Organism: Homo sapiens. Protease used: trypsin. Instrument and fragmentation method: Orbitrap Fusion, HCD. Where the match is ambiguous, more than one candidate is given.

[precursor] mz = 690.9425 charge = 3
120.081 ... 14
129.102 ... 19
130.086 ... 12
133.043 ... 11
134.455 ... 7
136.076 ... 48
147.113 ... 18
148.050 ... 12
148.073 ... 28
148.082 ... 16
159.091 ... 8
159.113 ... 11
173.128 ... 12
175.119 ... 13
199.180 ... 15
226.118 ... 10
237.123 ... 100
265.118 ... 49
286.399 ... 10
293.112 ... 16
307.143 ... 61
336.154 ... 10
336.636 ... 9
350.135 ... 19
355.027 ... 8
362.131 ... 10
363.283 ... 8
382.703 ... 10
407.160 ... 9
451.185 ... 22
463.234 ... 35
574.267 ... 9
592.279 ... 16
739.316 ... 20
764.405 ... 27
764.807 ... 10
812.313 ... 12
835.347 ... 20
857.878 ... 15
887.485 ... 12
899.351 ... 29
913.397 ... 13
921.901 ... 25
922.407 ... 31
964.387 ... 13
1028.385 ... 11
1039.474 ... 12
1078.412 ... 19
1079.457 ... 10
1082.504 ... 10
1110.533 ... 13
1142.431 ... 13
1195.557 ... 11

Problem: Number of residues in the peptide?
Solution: Number of residues: 17.

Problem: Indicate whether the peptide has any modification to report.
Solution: Yes, as follows: carbamidomethylation on C11, oxidation on M12 and carbamidomethylation on C16.

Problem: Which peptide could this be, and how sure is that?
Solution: TYADYESVNEC(cam)M(ox)EGVC(cam)K
Match probability: 99%

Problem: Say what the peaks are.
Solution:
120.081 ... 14 [unassigned]
129.102 ... 19 [y1-H2O]
130.086 ... 12 [y1-NH3]
133.043 ... 11 [imm C(cam)]
134.455 ... 7 [unassigned]
136.076 ... 48 [imm Y]
147.113 ... 18 [y1]
148.050 ... 12 [unassigned]
148.073 ... 28 [unassigned]
148.082 ... 16 [unassigned]
159.091 ... 8 [unassigned]
159.113 ... 11 [unassigned]
173.128 ... 12 [unassigned]
175.119 ... 13 [unassigned]
199.180 ... 15 [unassigned]
226.118 ... 10 [unassigned]
237.123 ... 100 [a2]
265.118 ... 49 [b2]
286.399 ... 10 [unassigned]
293.112 ... 16 [YE internal]
307.143 ... 61 [y2]
336.154 ... 10 [b3]
336.636 ... 9 [unassigned]
350.135 ... 19 [YAD internal]
355.027 ... 8 [unassigned]
362.131 ... 10 [unassigned]
363.283 ... 8 [unassigned]
382.703 ... 10 [unassigned]
407.160 ... 9 [unassigned]
451.185 ... 22 [b4]
463.234 ... 35 [y4]
574.267 ... 9 [y5-H2O]
592.279 ... 16 [y5]
739.316 ... 20 [y6]
764.405 ... 27 [unassigned]
764.807 ... 10 [unassigned]
812.313 ... 12 [b7-H2O]
835.347 ... 20 [y7-CH4SO]
857.878 ... 15 [unassigned]
887.485 ... 12 [unassigned]
899.351 ... 29 [y7]
913.397 ... 13 [unassigned]
921.901 ... 25 [unassigned]
922.407 ... 31 [unassigned]
964.387 ... 13 [y8-CH4SO]
1028.385 ... 11 [y8]
1039.474 ... 12 [unassigned]
1078.412 ... 19 [unassigned]
1079.457 ... 10 [unassigned]
1082.504 ... 10 [unassigned]
1110.533 ... 13 [unassigned]
1142.431 ... 13 [y9]
1195.557 ... 11 [unassigned]

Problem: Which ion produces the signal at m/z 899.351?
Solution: Assignment for m/z 899.351: y7, i.e. the last 7 residues (CMEGVCK), charge 1+.